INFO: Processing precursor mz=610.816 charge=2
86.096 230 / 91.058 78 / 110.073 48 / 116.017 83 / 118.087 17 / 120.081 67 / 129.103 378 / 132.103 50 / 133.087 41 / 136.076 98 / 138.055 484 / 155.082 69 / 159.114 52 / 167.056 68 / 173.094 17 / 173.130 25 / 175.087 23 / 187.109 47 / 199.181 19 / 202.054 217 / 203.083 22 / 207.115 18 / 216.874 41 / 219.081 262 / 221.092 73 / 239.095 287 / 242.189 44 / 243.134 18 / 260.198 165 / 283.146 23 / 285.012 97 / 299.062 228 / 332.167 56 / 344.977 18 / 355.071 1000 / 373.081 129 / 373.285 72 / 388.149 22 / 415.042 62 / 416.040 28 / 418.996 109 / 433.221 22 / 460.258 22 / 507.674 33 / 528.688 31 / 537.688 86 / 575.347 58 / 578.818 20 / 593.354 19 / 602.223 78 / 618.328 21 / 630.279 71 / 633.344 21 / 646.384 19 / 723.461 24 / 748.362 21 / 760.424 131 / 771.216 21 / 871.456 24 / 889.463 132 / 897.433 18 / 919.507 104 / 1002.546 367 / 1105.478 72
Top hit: AM[+15.9949]LENASDIKL
Confidence: firm
Monoisotopic mass: 1219.6118 Da | Intensity explained: 28% | Source protein: ATP-binding cassette sub-family F member 1 (ABCF1, Q8NE71) | Residues: 296-306 | Observed mass: 1219.617 Da | Residues whose order the peaks leave open: A1-M2, S7-D8
Ion assignments:
86.096: immonium L/I
132.103: y1
155.082: b2-CH4SO
219.081: b2
242.189: y2-H2O
260.198: y2
332.167: b3
373.285: y3
388.149: NASD internal
575.347: y5
578.818: parent-CH4SO 2+
646.384: y6
760.424: y7
871.456: y8-H2O
889.463: y8
897.433: b9-CH4SO
1002.546: y9

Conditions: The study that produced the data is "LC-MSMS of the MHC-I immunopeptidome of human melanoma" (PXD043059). Taxon: Homo sapiens. Experimental condition: extract: MHC class I immunoprecipitated peptides. No enzymatic digestion preceded the measurement of these peptides. The data come from orbitrap.